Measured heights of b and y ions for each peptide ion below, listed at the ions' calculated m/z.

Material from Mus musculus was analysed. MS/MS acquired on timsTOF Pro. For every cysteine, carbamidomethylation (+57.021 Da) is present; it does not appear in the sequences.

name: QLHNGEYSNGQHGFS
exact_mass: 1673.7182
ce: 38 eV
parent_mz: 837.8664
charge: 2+
mz_values: [379.209,447.199,493.252,575.257,632.279,679.316,746.322,833.354,842.379,996.417,1043.454]
intensity_values: [41,63,78,25,54,100,66,24,97,11,67]
label: ["b3","y4","b4","y5","y6","b6","y7","y8","b7","y9","b9"]

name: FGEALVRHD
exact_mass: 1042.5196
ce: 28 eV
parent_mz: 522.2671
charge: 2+
mz_values: [334.140,405.177,427.205,518.261,526.273,617.329,639.357,710.394,773.430,839.437,896.458]
intensity_values: [35,32,31,16,41,9,61,63,14,21,100]
label: ["b3","b4","y3","b5","y4","b6","y5","y6","b7","y7","y8"]

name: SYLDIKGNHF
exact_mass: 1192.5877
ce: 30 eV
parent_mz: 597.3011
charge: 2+
mz_values: [303.145,364.187,417.188,474.210,479.214,592.298,602.305,715.389,777.414,830.416,891.457,943.500,1028.516]
intensity_values: [32,12,36,44,100,35,41,30,19,88,19,42,12]
label: ["y2","b3","y3","y4","b4","b5","y5","y6","b7","y7","b8","y8","b9"]

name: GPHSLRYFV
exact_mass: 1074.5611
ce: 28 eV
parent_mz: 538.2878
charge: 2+
mz_values: [379.172,492.257,584.319,648.358,697.403,784.435,811.421,921.494,958.489]
intensity_values: [64,40,24,61,78,100,54,73,41]
label: ["b4","b5","y4","b6","y5","y6","b7","y7","b8"]

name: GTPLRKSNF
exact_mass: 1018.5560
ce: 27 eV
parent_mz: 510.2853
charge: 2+
mz_values: [369.213,495.256,525.314,651.357,653.409,740.441,764.441,854.484,861.494,962.542]
intensity_values: [37,39,49,73,37,14,17,28,100,5]
label: ["b4","y4","b5","y5","b6","b7","y6","b8","y7","y8"]

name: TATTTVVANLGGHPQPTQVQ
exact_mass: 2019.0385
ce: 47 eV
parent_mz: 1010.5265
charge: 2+
mz_values: [476.235,572.304,575.304,674.372,745.409,797.415,934.474,972.536,991.496,1048.517]
intensity_values: [100,74,66,30,15,89,29,12,58,12]
label: ["b5","y5","b6","b7","b8","y7","y8","b10","y9","y10"]

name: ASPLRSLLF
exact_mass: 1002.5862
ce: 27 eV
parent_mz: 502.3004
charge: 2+
mz_values: [369.213,392.254,479.286,525.314,612.346,635.388,725.430,748.472,838.515,845.524,932.556]
intensity_values: [8,5,4,24,9,31,49,29,44,100,6]
label: ["b4","y3","y4","b5","b6","y5","b7","y6","b8","y7","y8"]

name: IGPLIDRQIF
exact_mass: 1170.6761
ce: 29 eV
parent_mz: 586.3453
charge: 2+
mz_values: [381.250,407.229,494.334,563.330,609.361,678.357,765.462,791.441,893.520,904.525,1001.578,1006.604,1058.599]
intensity_values: [89,48,39,54,69,100,57,99,54,48,78,48,70]
label: ["b4","y3","b5","y4","b6","y5","b7","y6","b8","y7","y8","b9","y9"]

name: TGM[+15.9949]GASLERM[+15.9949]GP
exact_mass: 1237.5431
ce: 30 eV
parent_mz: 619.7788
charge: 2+
mz_values: [306.112,363.133,434.170,476.229,521.202,605.271,718.355,763.329,805.387,876.424,933.446,1066.466]
intensity_values: [53,83,79,31,100,79,86,51,75,53,55,31]
label: ["b3","b4","b5","y4","b6","y5","y6","b8","y7","y8","y9","b10"]